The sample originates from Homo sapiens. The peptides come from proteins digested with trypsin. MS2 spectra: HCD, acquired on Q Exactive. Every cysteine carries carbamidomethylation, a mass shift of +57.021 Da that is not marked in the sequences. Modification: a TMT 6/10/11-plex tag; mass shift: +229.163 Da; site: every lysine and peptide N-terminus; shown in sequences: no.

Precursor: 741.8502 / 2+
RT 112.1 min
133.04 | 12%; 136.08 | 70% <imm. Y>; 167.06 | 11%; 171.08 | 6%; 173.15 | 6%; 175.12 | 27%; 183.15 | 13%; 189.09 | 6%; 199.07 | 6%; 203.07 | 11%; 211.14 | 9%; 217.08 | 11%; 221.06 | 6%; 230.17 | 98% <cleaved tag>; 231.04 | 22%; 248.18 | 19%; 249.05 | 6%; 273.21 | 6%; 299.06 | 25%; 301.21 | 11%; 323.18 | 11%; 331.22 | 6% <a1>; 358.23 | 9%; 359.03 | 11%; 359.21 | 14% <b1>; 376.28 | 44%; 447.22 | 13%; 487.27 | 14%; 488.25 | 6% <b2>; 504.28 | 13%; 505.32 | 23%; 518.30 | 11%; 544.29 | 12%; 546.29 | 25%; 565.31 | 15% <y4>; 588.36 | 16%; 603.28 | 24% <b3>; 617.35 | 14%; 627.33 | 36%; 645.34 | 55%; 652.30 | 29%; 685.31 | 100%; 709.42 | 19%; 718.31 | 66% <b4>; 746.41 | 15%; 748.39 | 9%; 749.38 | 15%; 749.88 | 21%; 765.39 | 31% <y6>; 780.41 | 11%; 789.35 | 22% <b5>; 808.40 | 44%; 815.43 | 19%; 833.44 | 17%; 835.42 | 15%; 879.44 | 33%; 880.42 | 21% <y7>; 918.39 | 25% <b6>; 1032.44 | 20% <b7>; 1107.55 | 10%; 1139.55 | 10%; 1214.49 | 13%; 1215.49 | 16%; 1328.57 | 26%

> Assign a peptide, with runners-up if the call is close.
EEDDAENYRL
Estimated confidence: 99%

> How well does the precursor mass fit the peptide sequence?
Since the calculated m/z is 741.8491, the error works out to +1.4 ppm.

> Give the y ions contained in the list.
y4, y6 and y7.

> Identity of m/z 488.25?
Identity of m/z 488.25: b2 - the first 2 residues (EE), charge 1+.